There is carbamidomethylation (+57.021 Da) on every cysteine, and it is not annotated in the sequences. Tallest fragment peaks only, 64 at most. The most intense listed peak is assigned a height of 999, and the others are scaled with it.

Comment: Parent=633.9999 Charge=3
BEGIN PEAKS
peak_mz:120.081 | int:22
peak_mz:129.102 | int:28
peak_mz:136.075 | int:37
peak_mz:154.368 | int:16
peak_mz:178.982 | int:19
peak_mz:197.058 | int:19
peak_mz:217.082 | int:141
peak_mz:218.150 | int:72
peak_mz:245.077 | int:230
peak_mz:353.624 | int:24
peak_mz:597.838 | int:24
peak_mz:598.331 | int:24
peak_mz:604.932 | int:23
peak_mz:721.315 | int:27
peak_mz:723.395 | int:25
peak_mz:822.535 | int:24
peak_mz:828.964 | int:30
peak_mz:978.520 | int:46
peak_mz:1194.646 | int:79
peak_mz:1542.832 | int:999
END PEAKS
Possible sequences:
#1 DEIPSARLIALEQDMAK - very likely
Modifications: none
Theoretical neutral mass: 1898.9772 Da
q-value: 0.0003
Protein match: Protein disulfide-isomerase (LOC113501048, A0A7E5WAY7)
Precursor neutral mass: 1898.978 Da
Residues the ladder does not order: D1-E2, S5-L11, E12-M15, A16-K17
Interpreted peaks:
BEGIN PEAKS
peak_mz:120.081 | int:22 | id:n/a
peak_mz:129.102 | int:28 | id:y1-18
peak_mz:136.075 | int:37 | id:n/a
peak_mz:154.368 | int:16 | id:n/a
peak_mz:178.982 | int:19 | id:n/a
peak_mz:197.058 | int:19 | id:n/a
peak_mz:217.082 | int:141 | id:a2
peak_mz:218.150 | int:72 | id:y2
peak_mz:245.077 | int:230 | id:b2
peak_mz:353.624 | int:24 | id:n/a
peak_mz:597.838 | int:24 | id:n/a
peak_mz:598.331 | int:24 | id:n/a
peak_mz:604.932 | int:23 | id:n/a
peak_mz:721.315 | int:27 | id:y6
peak_mz:723.395 | int:25 | id:y13^2
peak_mz:822.535 | int:24 | id:n/a
peak_mz:828.964 | int:30 | id:n/a
peak_mz:978.520 | int:46 | id:b9-17
peak_mz:1194.646 | int:79 | id:n/a
peak_mz:1542.832 | int:999 | id:y14
END PEAKS

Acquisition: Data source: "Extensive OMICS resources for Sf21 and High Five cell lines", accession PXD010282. Species listed for the study: Spodoptera frugiperda and Trichoplusia ni. Sample details: strain: High Five; material: cells; extract: tryptic peptides, high pH reversed-phase prefractionated; method: MaxQuant Andromeda peak list, HCD FTMS. Digest: trypsin. Processing: isotope clusters collapsed and converted to charge 1; other peaks left as measured.